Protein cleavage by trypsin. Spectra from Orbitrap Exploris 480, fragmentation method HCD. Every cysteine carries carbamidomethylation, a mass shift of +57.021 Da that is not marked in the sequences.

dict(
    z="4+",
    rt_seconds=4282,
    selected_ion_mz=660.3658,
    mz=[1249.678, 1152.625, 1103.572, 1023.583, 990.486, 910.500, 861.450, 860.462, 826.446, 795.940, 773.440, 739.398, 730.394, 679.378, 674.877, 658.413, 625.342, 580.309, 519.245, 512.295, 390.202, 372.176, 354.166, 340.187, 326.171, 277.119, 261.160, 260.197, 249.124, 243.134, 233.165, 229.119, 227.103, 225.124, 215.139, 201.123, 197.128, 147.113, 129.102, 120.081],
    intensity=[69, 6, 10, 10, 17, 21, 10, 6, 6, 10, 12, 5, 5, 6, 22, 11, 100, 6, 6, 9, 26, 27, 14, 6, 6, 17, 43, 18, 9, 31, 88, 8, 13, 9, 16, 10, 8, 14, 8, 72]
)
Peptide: VVIHKPQAPIPGIFDEAFVEIYR 60%
Precursor neutral mass: 2637.434 Da
Peak labels: immonium F 120.081, y5++ 340.187, y4 580.309, y5 679.378, y6 826.446
Probable co-eluting peptide: LFELEVPEIHDGIVEIK (3+, m/z 660.70): y1 147.113, y2 260.197, b2 261.160, b3 390.202, y6 658.413, y7 773.440, y8 910.500, y9 1023.583, y10 1152.625, y11 1249.678